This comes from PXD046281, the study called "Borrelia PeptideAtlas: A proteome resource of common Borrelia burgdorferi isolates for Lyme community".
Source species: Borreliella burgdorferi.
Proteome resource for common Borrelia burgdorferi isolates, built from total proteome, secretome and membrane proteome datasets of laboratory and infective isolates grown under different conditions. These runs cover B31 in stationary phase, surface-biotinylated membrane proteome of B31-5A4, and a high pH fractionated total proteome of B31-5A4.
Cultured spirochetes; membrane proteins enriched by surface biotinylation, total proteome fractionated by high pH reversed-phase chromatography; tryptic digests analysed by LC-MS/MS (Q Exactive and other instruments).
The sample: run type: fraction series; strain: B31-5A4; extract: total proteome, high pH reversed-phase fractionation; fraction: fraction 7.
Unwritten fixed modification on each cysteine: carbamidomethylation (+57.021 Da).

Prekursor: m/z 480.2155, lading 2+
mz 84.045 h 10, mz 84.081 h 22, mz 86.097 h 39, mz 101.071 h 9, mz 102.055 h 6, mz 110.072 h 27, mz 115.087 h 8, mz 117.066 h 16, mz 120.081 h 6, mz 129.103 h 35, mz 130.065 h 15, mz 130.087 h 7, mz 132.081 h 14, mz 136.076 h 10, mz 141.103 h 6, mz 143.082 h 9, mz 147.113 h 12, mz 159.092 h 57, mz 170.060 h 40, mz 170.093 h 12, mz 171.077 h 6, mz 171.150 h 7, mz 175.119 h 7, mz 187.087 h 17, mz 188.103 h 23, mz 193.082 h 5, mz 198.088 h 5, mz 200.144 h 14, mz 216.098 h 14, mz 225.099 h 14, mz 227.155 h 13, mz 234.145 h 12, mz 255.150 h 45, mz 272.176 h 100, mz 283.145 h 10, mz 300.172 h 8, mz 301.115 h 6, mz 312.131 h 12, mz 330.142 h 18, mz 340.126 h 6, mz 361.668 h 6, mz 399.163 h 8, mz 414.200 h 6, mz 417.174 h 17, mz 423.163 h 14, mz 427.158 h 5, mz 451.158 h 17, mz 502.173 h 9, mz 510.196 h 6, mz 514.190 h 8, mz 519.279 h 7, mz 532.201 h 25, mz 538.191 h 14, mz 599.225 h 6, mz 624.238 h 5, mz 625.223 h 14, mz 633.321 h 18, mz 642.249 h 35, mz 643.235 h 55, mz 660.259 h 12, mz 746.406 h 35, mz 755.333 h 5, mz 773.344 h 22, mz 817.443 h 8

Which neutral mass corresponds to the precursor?
(m/z − 1.00728) × 2 = 958.416 Da.

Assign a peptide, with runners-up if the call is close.
1. WIQN(deam)SHSS (confident, 99%)

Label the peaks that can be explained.
193.082 [y2], 330.142 [y3], 417.174 [y4], 532.201 [y5], 660.259 [y6], 773.344 [y7], 300.172 [b2], 312.131 [y3-H2O], 399.163 [y4-H2O], 514.190 [y5-H2O], 642.249 [y6-H2O], 643.235 [y6-NH3], 755.333 [y7-H2O], 272.176 [a2], 225.099 [internal SH], 340.126 [internal N(deam)SH], 427.158 [internal N(deam)SHS], 84.045 [imm(Q-NH3)], 86.097 [imm(L/I)], 101.071 [imm(Q)], 110.072 [imm(H)], 159.092 [imm(W)]